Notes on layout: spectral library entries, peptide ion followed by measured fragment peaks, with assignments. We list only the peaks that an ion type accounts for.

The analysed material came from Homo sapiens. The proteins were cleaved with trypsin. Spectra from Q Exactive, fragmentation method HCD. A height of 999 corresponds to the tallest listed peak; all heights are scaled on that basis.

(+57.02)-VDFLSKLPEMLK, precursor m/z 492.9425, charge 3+
productMz=102.056 | ab=11 | id=imm E
productMz=104.053 | ab=15 | id=imm M
productMz=120.081 | ab=188 | id=imm F
productMz=129.103 | ab=999 | id=a1
productMz=130.087 | ab=70 | id=y1-NH3
productMz=147.113 | ab=100 | id=y1
productMz=198.124 | ab=16 | id=int. SK-H2O
productMz=199.108 | ab=75 | id=int. PE-CO
productMz=201.123 | ab=13 | id=int. LS
productMz=216.134 | ab=106 | id=int. SK
productMz=227.104 | ab=129 | id=int. PE
productMz=233.165 | ab=79 | id=int. FL-CO
productMz=235.108 | ab=155 | id=int. DF-CO
productMz=244.128 | ab=63 | id=a2
productMz=260.198 | ab=53 | id=y2
productMz=261.160 | ab=15 | id=int. FL
productMz=263.103 | ab=109 | id=int. DF
productMz=272.124 | ab=168 | id=b2
productMz=309.170 | ab=38 | id=y5++
productMz=311.208 | ab=34 | id=int. LSK-H2O
productMz=329.219 | ab=35 | id=int. LSK
productMz=358.143 | ab=122 | id=int. PEM
productMz=376.189 | ab=15 | id=int. DFL
productMz=391.238 | ab=77 | id=y3
productMz=419.193 | ab=70 | id=b3
productMz=442.302 | ab=11 | id=int. LSKL
productMz=471.228 | ab=64 | id=int. LPEM
productMz=473.277 | ab=28 | id=y8++
productMz=520.281 | ab=27 | id=y4
productMz=529.817 | ab=10 | id=y9++
productMz=532.279 | ab=33 | id=b4
productMz=599.327 | ab=27 | id=y5-H2O
productMz=617.334 | ab=340 | id=y5
productMz=660.868 | ab=25 | id=y11++
productMz=730.414 | ab=108 | id=y6
productMz=858.512 | ab=33 | id=y7
productMz=945.544 | ab=103 | id=y8
Chance of being right: 0.85